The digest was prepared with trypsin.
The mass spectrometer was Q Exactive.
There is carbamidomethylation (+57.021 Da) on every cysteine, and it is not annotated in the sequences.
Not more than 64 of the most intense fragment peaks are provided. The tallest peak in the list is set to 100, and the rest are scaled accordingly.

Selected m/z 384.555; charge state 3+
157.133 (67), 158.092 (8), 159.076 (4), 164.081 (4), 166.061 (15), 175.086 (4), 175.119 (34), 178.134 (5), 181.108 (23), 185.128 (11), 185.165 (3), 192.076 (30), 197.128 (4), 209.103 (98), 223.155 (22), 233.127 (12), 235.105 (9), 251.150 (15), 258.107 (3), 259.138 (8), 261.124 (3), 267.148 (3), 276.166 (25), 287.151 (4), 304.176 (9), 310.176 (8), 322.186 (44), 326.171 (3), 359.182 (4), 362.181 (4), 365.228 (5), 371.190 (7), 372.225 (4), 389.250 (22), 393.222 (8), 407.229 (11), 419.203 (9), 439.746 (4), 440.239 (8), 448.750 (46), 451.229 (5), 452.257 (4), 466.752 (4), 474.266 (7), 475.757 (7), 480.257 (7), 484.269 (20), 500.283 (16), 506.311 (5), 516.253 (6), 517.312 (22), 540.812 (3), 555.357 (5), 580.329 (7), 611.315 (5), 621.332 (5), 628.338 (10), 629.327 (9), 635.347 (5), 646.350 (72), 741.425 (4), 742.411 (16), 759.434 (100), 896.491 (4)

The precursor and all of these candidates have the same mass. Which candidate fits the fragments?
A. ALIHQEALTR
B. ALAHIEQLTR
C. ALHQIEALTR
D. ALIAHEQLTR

Answer: B

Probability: 0.99
Peak assignments: [(175.119, "y1"), (276.166, "y2"), (389.250, "y3"), (517.312, "y4"), (646.350, "y5"), (759.434, "y6"), (896.491, "y7"), (448.750, "y7(2+)"), (484.269, "y8(2+)"), (540.812, "y9(2+)"), (185.128, "b2"), (393.222, "b4"), (506.311, "b5"), (635.347, "b6"), (158.092, "y1-17"), (259.138, "y2-17"), (372.225, "y3-17"), (500.283, "y4-17"), (628.338, "y5-18"), (629.327, "y5-17"), (741.425, "y6-18"), (742.411, "y6-17"), (439.746, "y7-18(2+)"), (440.239, "y7-17(2+)"), (475.757, "y8-17(2+)"), (157.133, "a2"), (365.228, "a4"), (181.108, "int(AH-28)"), (209.103, "int(AH)"), (223.155, "int(HI-28)"), (251.150, "int(HI)"), (258.107, "int(EQ)"), (322.186, "int(LAH)"), (371.190, "int(IEQ)"), (451.229, "int(AHIE)")]